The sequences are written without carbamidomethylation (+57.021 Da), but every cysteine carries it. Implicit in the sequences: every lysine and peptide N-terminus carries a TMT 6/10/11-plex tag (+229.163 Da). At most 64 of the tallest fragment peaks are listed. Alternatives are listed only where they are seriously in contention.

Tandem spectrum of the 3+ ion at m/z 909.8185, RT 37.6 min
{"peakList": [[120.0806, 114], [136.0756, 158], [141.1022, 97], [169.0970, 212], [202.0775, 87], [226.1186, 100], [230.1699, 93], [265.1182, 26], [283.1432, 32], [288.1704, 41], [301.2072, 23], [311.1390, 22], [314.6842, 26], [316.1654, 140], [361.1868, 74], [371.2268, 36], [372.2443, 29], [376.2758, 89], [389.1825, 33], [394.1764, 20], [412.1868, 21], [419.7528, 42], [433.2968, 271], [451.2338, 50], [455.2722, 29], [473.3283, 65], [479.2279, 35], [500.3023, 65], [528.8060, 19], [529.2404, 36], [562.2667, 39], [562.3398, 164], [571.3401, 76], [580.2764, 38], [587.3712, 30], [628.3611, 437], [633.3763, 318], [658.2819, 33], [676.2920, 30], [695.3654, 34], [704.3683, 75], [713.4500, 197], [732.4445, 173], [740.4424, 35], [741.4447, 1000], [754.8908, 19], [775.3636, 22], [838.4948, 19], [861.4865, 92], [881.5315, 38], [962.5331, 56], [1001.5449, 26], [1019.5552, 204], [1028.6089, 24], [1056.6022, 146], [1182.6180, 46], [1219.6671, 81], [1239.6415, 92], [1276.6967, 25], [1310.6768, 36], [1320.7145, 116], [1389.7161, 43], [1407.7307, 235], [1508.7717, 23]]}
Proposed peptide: AAQAGIPAFYTPAGYGTEVAEGK - almost certain, 99%
Molecular formula: C119[13C]8H193N27[15N]2O37 | Calculated monoisotopic mass: 2726.4321 Da | Precursor mass error: +0.6 ppm | Intensity explained: 88% | Protein: CoA transferase subunit A (EU348_08690, A0A411DLU1) | Residues: 110-132 | Precursor neutral mass: 2726.434 Da
Assignments: 120.0806 -> imm(F); 136.0756 -> imm(Y); 141.1022 -> PA-CO internal; 169.0970 -> PA internal; 226.1186 -> PAG internal; 230.1699 -> tag ion; 265.1182 -> YT internal; 283.1432 -> FY-CO internal; 301.2072 -> b1; 311.1390 -> FY internal; 316.1654 -> PAF internal; 372.2443 -> b2; 376.2758 -> y1; 389.1825 -> PAGY internal; 394.1764 -> FYT-H2O internal; 412.1868 -> FYT internal; 433.2968 -> y2; 479.2279 -> PAFY internal; 500.3023 -> b3; 562.3398 -> y3; 571.3401 -> b4; 580.2764 -> PAFYT internal; 628.3611 -> b5; 633.3763 -> y4; 695.3654 -> y12-H2O^2; 704.3683 -> y12^2; 713.4500 -> a6; 732.4445 -> y5; 741.4447 -> b6; 754.8908 -> y13^2; 838.4948 -> b7; 861.4865 -> y6; 962.5331 -> y7; 1001.5449 -> y8-H2O; 1019.5552 -> y8; 1028.6089 -> a9; 1056.6022 -> b9; 1182.6180 -> y9; 1219.6671 -> b10; 1239.6415 -> y10; 1310.6768 -> y11; 1320.7145 -> b11; 1389.7161 -> y12-H2O; 1407.7307 -> y12; 1508.7717 -> y13

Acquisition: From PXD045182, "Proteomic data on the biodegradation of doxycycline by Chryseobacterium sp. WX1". The sample was sourced from Chryseobacterium sp. P567. Experimental condition: strain: WX1; material: cells; time: 24 h; medium: doxycycline degradation medium. Proteins were digested with trypsin. Instrument: Orbitrap Exploris 480, HCD.